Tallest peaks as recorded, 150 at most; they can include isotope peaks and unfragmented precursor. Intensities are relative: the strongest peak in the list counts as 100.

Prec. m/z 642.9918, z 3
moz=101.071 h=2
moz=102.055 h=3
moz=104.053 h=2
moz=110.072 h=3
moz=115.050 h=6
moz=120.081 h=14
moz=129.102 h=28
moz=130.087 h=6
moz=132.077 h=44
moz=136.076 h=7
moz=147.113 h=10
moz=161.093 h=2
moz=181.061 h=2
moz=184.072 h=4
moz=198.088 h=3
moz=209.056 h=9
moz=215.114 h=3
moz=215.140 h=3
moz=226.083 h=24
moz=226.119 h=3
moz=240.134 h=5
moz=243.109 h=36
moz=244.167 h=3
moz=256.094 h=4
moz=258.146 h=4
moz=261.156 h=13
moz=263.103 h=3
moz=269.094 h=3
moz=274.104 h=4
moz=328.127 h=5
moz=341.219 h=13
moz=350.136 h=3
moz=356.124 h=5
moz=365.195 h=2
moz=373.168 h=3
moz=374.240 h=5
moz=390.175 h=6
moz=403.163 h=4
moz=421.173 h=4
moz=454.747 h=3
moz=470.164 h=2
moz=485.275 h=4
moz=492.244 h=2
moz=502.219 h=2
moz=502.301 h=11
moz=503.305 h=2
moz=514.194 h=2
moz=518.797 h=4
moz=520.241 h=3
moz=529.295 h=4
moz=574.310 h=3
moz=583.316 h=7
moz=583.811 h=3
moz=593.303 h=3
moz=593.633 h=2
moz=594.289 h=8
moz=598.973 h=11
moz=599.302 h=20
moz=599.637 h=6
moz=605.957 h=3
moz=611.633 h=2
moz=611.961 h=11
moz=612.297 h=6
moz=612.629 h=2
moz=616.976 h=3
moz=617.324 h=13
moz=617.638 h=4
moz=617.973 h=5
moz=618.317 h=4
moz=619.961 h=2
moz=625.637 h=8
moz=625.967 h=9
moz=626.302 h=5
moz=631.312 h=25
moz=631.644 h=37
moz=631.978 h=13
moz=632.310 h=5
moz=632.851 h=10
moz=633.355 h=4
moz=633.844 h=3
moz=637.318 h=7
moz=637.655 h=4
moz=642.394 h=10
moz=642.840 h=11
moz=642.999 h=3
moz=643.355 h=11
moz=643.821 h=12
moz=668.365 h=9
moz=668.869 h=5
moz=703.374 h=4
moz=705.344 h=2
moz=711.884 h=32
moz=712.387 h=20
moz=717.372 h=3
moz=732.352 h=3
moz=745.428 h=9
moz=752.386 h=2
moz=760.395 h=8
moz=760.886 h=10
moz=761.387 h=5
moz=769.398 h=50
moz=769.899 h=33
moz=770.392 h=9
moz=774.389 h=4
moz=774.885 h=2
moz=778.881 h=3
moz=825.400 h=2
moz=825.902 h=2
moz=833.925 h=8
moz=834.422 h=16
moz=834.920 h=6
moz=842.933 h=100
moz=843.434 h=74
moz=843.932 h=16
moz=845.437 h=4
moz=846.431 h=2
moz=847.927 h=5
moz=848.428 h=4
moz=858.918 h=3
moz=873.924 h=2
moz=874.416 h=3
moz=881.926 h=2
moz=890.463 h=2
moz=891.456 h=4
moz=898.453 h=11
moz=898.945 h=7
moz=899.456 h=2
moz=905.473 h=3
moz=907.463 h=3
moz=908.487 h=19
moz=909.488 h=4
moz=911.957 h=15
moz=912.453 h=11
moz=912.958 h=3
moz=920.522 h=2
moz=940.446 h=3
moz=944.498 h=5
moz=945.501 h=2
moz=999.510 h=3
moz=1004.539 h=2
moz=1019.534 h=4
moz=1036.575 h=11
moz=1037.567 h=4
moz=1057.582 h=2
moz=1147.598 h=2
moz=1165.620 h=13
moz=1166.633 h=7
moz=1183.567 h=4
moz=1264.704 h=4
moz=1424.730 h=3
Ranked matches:
1. NQFDSAVEKYKDQLNK, near certain
Mods: none
Chemical formula: C84H131N23O29
Monoisotopic mass: 1925.9483 Da
Source protein: Elp3/MiaA/NifB-like radical SAM core domain-containing protein (MMP1014, Q6LYH7)
Protein positions: 84-99
Neutral mass: 1925.954 Da
Fragment annotation: 842.933 -> y14(2+), 843.434 -> y14(2+) 13C, 769.398 -> y13(2+), 243.109 -> b2, 769.899 -> y13(2+) 13C, 711.884 -> y12(2+), 129.102 -> y1-18, 226.083 -> b2-17, 712.387 -> y12(2+) 13C, 908.487 -> y7, 843.932 -> y14(2+) 13C2, 834.422 -> y14-17(2+), 120.081 -> imm. F, 1165.620 -> y9, 617.324 -> y5, 261.156 -> y2, 898.453 -> y15-17(2+), 502.301 -> y4, 1036.575 -> y8, 147.113 -> y1, 632.851 -> y10(2+), 760.886 -> y13-17(2+), 668.365 -> y11(2+), 745.428 -> y6, 760.395 -> y13-18(2+), 833.925 -> y14-18(2+), 637.318 -> precursor-17(3+), 583.316 -> y9(2+), 1166.633 -> y9 13C, 136.076 -> imm. Y, 130.087 -> y1-17, 834.920 -> y14-17(2+) 13C, 390.175 -> b3, 668.869 -> y11(2+) 13C, 761.387 -> y13-17(2+) 13C, 374.240 -> y3, 240.134 -> internal-EK-18, 518.797 -> y8(2+), 633.355 -> y10(2+) 13C, 1264.704 -> y10, 485.275 -> y4-17, 258.146 -> internal-EK, 909.488 -> y7 13C, 256.094 -> internal-DSA-18, 703.374 -> y12-17(2+), 274.104 -> internal-DSA, 421.173 -> internal-FDSA, 891.456 -> y7-17, 637.655 -> precursor-17(3+) 13C, 263.103 -> internal-FD, 350.136 -> internal-FDS, 215.114 -> a2, 454.747 -> y7(2+), 102.055 -> imm. E, 574.310 -> y9-18(2+), 890.463 -> y7-18, 1147.598 -> y9-18, 825.902 -> b14-17(2+) 13C, 881.926 -> b15-18(2+), 825.400 -> b14-17(2+), 503.305 -> y4 13C, 101.071 -> imm. Q

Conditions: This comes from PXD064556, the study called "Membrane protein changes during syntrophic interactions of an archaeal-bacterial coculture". Species in the dataset: Nitratidesulfovibrio vulgaris str. Hildenborough and Methanococcus maripaludis S2. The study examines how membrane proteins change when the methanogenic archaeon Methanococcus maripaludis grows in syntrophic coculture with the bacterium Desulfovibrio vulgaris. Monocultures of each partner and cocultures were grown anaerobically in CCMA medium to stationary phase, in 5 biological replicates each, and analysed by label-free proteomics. The sample: treatment: monoculture; material: whole cells; medium: CCMA medium, anaerobic, 37 °C; time: stationary phase. The peptides result from digestion with trypsin. The peptide ions were fragmented by HCD; the mass spectrometer was Orbitrap Exploris 480.